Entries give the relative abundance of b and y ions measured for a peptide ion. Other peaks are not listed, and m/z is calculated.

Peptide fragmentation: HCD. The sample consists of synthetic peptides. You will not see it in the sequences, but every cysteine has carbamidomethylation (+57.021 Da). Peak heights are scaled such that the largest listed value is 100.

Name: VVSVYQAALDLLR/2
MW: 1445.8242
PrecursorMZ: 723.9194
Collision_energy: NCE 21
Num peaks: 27
175.119 15 y(1)
199.144 60 b(2)
286.176 28 b(3)
288.203 11 y(2)
385.245 25 b(4)
401.287 10 y(3)
516.314 37 y(4)
531.801 25 y(9)^2+
548.308 19 b(5)
581.335 5 y(10)^2+
624.851 49 y(11)^2+
629.398 35 y(5)
674.385 10 y(12)^2+
676.366 18 b(6)
700.435 56 y(6)
747.404 18 b(7)
771.472 69 y(7)
818.441 10 b(8)
899.531 62 y(8)
931.525 9 b(9)
1046.552 5 b(10)
1062.594 100 y(9)
1159.636 3 b(11)
1161.663 17 y(10)
1248.695 76 y(11)
1272.720 4 b(12)
1347.763 1 y(12)

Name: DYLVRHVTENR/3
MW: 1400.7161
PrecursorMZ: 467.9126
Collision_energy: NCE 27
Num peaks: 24
175.119 2 y(1)
260.130 1 y(4)^2+
279.098 13 b(2)
289.162 6 y(2)
309.664 2 y(5)^2+
378.193 2 y(6)^2+
392.182 3 b(3)
392.709 8 b(6)^2+
418.204 4 y(3)
442.243 5 b(7)^2+
456.244 13 y(7)^2+
491.250 1 b(4)
492.767 1 b(8)^2+
505.778 45 y(8)^2+
519.252 23 y(4)
557.288 1 b(9)^2+
562.320 100 y(9)^2+
614.309 1 b(10)^2+
618.321 5 y(5)
643.852 3 y(10)^2+
647.351 4 b(5)
755.379 2 y(6)
784.410 9 b(6)
883.478 1 b(7)

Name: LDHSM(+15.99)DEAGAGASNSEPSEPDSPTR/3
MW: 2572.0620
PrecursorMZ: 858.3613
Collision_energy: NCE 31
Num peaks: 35
175.119 4 y(1)
336.669 5 y(6)^2+
366.177 4 b(3)
373.219 8 y(3)
453.209 2 b(4)
460.251 27 y(4)
486.690 4 b(9)^2+
493.233 31 y(9)^2+
522.209 5 b(10)^2+
550.719 14 b(11)^2+
575.278 2 y(5)
586.238 5 b(12)^2+
600.245 4 b(5)
629.754 2 b(13)^2+
672.331 51 y(6)
715.272 5 b(6)
730.291 8 b(15)^2+
737.326 2 y(14)^2+
801.374 8 y(7)
843.339 2 b(17)^2+
844.314 7 b(7)
888.406 12 y(8)
915.351 9 b(8)
972.373 7 b(9)
985.458 100 y(9)
1043.410 12 b(10)
1100.431 9 b(11)
1114.501 11 y(10)
1171.468 10 b(12)
1201.533 9 y(11)
1258.500 4 b(13)
1315.576 3 y(12)
1372.543 2 b(14)
1402.608 4 y(13)
1588.618 3 b(16)

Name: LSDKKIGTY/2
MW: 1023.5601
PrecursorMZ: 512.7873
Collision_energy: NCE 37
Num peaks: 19
182.081 57 y(1)
201.123 24 b(2)
283.129 18 y(2)
316.150 3 b(3)
340.150 5 y(3)
355.216 14 y(6)^2+
412.729 22 y(7)^2+
422.250 8 b(8)^2+
444.245 7 b(4)
453.234 5 y(4)
456.245 100 y(8)^2+
572.340 49 b(5)
581.329 52 y(5)
685.424 11 b(6)
709.424 46 y(6)
742.446 6 b(7)
824.451 35 y(7)
843.493 3 b(8)
911.483 51 y(8)

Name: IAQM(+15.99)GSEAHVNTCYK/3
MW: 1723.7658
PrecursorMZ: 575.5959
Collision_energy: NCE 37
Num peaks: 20
147.113 52 y(1)
185.128 41 b(2)
310.176 41 y(2)
313.187 16 b(3)
461.216 44 y(7)^2+
470.207 19 y(3)
471.211 12 b(9)^2+
496.735 35 y(8)^2+
561.256 16 y(9)^2+
571.254 36 y(4)
604.772 14 y(10)^2+
633.283 100 y(11)^2+
685.297 93 y(5)
706.800 64 y(12)^2+
784.366 92 y(6)
806.348 30 y(14)^2+
921.425 55 y(7)
992.462 22 y(8)
1121.504 13 y(9)
1265.558 27 y(11)

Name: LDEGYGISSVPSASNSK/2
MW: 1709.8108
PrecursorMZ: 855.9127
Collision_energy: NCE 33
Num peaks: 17
147.113 7 y(1)
229.118 12 b(2)
234.145 10 y(2)
348.188 6 y(3)
358.161 3 b(3)
415.182 8 b(4)
435.220 9 y(4)
506.257 8 y(5)
593.289 6 y(6)
635.267 5 b(6)
690.342 100 y(7)
748.351 5 b(7)
789.410 9 y(8)
876.442 13 y(9)
963.474 36 y(10)
1076.558 7 y(11)
1133.580 22 y(12)

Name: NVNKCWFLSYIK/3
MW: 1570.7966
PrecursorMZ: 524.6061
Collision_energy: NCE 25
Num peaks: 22
147.113 10 y(1)
214.119 21 b(2)
260.197 5 y(2)
312.192 5 y(5)^2+
385.726 3 y(6)^2+
401.687 6 b(6)^2+
423.260 6 y(3)
456.257 2 b(4)
475.221 3 b(7)^2+
478.766 1 y(7)^2+
510.292 36 y(4)
558.781 2 y(8)^2+
616.287 9 b(5)
622.828 8 y(9)^2+
623.376 55 y(5)
679.850 100 y(10)^2+
729.384 15 y(11)^2+
770.445 27 y(6)
802.366 12 b(6)
949.435 6 b(7)
956.524 8 y(7)
1116.555 10 y(8)

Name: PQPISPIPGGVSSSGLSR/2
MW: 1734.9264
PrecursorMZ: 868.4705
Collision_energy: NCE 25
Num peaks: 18
175.119 7 y(1)
226.119 47 b(2)
323.171 4 b(3)
436.255 11 b(4)
502.262 6 y(11)^2+
523.287 15 b(5)
558.804 11 y(12)^2+
607.330 5 y(13)^2+
650.846 10 y(14)^2+
693.353 2 y(7)
733.424 9 b(7)
755.915 100 y(16)^2+
819.944 3 y(17)^2+
1003.517 41 y(11)
1116.601 15 y(12)
1213.654 37 y(13)
1300.686 21 y(14)
1510.822 36 y(16)

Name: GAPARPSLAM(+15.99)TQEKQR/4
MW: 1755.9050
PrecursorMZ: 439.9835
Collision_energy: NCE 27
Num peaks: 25
129.066 7 b(2)
175.119 1 y(1)
216.140 1 y(3)^2+
226.119 1 b(3)
303.178 2 y(2)
336.503 1 y(8)^3+
344.690 1 y(5)^2+
395.214 3 y(6)^2+
431.272 3 y(3)
435.559 1 y(11)^3+
468.732 2 y(7)^2+
487.593 2 y(12)^3+
504.251 5 y(8)^2+
511.272 19 y(13)^3+
535.277 1 b(11)^2+
543.623 100 y(14)^3+
560.315 5 y(4)
560.793 1 y(9)^2+
567.302 1 y(15)^3+
652.835 1 y(11)^2+
688.374 3 y(5)
727.875 1 b(14)^2+
766.404 1 y(13)^2+
789.421 3 y(6)
936.457 1 y(7)

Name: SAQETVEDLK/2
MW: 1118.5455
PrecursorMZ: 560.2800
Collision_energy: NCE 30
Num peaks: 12
147.113 80 y(1)
159.076 75 b(2)
260.197 58 y(2)
287.135 29 b(3)
375.224 25 y(3)
417.216 10 y(7)^2+
481.245 39 y(8)^2+
504.266 79 y(4)
603.335 41 y(5)
704.383 84 y(6)
833.425 100 y(7)
961.484 47 y(8)

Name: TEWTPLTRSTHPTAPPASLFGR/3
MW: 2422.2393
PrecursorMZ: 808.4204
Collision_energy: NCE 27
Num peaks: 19
175.119 13 y(1)
231.098 23 b(2)
417.177 8 b(3)
422.737 34 y(8)^2+
518.225 9 b(4)
557.306 18 y(11)^2+
655.828 26 b(11)^2+
747.415 11 y(7)
754.878 8 b(13)^2+
790.397 22 b(14)^2+
844.468 58 y(8)
915.505 21 y(9)
953.518 100 y(18)^2+
1004.042 28 y(19)^2+
1016.552 11 y(10)
1097.082 33 y(20)^2+
1113.605 33 y(11)
1173.590 9 b(10)
1310.649 31 b(11)

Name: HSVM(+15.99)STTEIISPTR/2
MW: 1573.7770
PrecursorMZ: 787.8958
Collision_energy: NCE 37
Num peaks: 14
175.119 10 y(1)
225.098 100 b(2)
324.167 17 b(3)
373.219 15 y(3)
460.251 18 y(4)
471.202 6 b(4)
573.336 9 y(5)
686.420 18 y(6)
815.462 11 y(7)
916.510 16 y(8)
1017.557 21 y(9)
1104.589 33 y(10)
1251.625 5 y(11)
1437.725 3 y(13)